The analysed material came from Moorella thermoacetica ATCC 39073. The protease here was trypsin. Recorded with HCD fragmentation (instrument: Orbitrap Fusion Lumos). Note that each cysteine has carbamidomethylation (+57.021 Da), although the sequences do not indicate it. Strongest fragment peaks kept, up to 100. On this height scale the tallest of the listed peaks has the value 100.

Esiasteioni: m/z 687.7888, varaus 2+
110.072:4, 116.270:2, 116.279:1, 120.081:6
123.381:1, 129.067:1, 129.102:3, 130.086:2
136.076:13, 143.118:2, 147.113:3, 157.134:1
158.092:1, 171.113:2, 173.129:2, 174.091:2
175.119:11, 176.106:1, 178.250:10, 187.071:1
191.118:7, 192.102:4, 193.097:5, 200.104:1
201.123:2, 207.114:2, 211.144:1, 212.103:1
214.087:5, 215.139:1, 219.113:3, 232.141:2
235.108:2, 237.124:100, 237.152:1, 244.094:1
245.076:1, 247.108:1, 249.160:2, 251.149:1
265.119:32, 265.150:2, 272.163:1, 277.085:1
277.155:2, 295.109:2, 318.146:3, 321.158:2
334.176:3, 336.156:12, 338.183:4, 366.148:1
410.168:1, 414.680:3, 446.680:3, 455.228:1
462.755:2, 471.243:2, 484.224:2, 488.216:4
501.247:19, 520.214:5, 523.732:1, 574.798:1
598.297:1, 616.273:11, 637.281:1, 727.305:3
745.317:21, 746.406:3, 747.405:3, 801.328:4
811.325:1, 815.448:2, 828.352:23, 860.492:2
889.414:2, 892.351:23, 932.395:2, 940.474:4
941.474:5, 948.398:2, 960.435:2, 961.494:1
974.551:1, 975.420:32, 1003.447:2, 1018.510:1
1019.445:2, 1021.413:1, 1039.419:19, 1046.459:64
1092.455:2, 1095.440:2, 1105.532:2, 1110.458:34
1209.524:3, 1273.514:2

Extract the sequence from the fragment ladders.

The neutral mass calculated from the precursor m/z 687.7888 and charge 2+ is 1373.563 Da.

y series | from C-terminus | start H2O + H+ (19.018):
y1 175.119: +156.101 = R
y2 338.183: +163.064 = Y
y3 501.247: +163.064 = Y
y4 616.273: +115.026 = D
y5 745.317: +129.044 = E
y6 892.351: +147.034 = M(+15.99)
y7 1039.419: +147.068 = F
y8 1110.458: +71.039 = A
y9 1273.514: +163.056 = Y
Going from the last y ion to the whole peptide (MH+): 101.06 = T

b ladder as read from the N-terminus, with a proton (1.007) as the base:
b2 265.119: +264.112 = tentatively T + Y, order unknown
b3 336.156: +71.037 = A

For the matched peptide, TYAFM(ox)EDYYR, the calculated mass is 1373.560 Da.

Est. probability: 0.99
Ion assignments: 175.119 y1; 338.183 y2; 501.247 y3; 616.273 y4; 745.317 y5; 892.351 y6; 446.680 y6++; 1039.419 y7; 520.214 y7++; 1110.458 y8; 1273.514 y9; 265.119 b2; 336.156 b3; 158.092 y1-NH3; 321.158 y2-NH3; 484.224 y3-NH3; 727.305 y5-H2O; 828.352 y6-CH4SO; 414.680 y6-CH4SO++; 975.420 y7-CH4SO; 1021.413 y7-H2O; 488.216 y7-CH4SO++; 1046.459 y8-CH4SO; 1092.455 y8-H2O; 1209.524 y9-CH4SO; 247.108 b2-H2O; 318.146 b3-H2O; 237.124 a2; 191.118 int. AF-CO; 207.114 int. YA-CO; 219.113 int. AF; 235.108 int. YA; 245.076 int. ED; 277.085 int. M(ox)E; 295.109 int. FM(ox); 366.148 int. AFM(ox); 120.081 imm F; 136.076 imm Y